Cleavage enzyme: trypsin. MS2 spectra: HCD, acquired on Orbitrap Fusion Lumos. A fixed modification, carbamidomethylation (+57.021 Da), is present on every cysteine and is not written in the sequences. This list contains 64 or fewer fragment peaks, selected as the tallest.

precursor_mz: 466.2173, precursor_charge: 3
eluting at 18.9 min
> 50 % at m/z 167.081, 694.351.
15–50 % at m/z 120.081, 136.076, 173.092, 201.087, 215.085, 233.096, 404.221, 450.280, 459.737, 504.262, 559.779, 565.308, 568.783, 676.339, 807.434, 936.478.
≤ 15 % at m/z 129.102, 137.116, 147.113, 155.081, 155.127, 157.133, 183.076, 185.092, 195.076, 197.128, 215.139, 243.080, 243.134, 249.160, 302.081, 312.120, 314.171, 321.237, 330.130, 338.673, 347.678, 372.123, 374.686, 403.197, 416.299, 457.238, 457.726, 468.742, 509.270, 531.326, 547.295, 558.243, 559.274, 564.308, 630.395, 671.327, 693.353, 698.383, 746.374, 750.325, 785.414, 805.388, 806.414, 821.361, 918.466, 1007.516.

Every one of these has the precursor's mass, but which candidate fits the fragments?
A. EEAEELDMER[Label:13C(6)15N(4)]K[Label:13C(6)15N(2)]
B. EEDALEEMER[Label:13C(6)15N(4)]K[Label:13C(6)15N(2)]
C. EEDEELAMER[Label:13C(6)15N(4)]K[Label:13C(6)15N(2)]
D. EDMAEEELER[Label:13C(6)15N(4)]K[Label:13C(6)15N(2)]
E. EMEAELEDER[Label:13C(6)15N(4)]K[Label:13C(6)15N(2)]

EMEAELEDER[Label:13C(6)15N(4)]K[Label:13C(6)15N(2)], option E.

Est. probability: 0.99
Matched peaks:
y1: 155.127
y2: 321.237
y3: 450.280
y4: 565.308
y5: 694.351
y5(2+): 347.678
y6: 807.434
y6(2+): 404.221
y7: 936.478
y7(2+): 468.742
y8: 1007.516
y8(2+): 504.262
y9(2+): 568.783
y1-H2O: 137.116
y4-H2O: 547.295
y5-H2O: 676.339
y5-H2O(2+): 338.673
y7-H2O: 918.466
y7-H2O(2+): 459.737
y9-H2O(2+): 559.779
b2-H2O: 243.080
b3-H2O: 372.123
a2: 233.096
internal EA-CO: 173.092
internal EA-H2O: 183.076
internal EA: 201.087
internal EL-CO: 215.139
internal EL: 243.134
internal EAE-H2O: 312.120
internal AEL: 314.171
internal EAE: 330.130